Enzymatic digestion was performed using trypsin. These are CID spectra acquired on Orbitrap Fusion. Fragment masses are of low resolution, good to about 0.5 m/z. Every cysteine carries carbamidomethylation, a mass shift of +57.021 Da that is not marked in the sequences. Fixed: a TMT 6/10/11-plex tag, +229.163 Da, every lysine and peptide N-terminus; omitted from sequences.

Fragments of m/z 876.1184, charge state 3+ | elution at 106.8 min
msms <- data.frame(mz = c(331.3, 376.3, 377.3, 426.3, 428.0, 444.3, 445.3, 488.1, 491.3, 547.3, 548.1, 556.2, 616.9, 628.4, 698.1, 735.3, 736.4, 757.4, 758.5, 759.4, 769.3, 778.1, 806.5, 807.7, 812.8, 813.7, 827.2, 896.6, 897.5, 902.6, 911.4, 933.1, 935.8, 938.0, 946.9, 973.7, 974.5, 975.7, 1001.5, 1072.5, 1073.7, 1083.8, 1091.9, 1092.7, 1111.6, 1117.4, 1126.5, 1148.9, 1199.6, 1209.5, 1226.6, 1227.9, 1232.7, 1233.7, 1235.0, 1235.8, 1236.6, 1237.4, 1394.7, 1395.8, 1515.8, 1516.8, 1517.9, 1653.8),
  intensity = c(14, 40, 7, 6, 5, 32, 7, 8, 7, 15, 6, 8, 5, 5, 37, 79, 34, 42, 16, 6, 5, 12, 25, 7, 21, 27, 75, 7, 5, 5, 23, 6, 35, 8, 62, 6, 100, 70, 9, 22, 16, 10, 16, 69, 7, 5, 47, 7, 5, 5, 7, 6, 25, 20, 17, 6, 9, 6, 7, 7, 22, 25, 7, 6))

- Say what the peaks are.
  y7 = 974.5, y4 = 735.3, b13^2 = 827.2, y7 iso1 = 975.7, b16^2 = 946.9, b19^2 = 1126.5, b5 = 757.4, y1 = 376.3, y11^2 = 698.1, y15^2 = 935.8, y4 iso1 = 736.4, b2 = 444.3, y13^2 = 813.7, b9 = 1232.7, y5 = 806.5, b12 iso1 = 1516.8, b15^2 = 911.4, b12 = 1515.8, b8 = 1072.5, b9 iso1 = 1233.7, y18^2 = 1091.9, b1 = 331.3, y12^2 = 778.1, b7 = 1001.5, y7^2 = 488.1, y8^2 = 556.2, y1 iso1 = 377.3, y11 = 1394.7, y5 iso1 = 807.7, b2 iso1 = 445.3, y2 = 491.3, y9 = 1226.6, y11 iso1 = 1395.8, y8 = 1111.6, b2-H2O = 426.3, y9-NH3 = 1209.5, b4 = 628.4, b9^2 = 616.9

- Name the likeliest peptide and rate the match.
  {"TIPSEPFACPADHPAAPFDK": 0.99}

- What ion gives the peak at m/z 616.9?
  For m/z 616.9, the assignment is b9^2: the first 9 residues (TIPSEPFAC), charge 2+.

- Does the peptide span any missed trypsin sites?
  Missed sites: 0.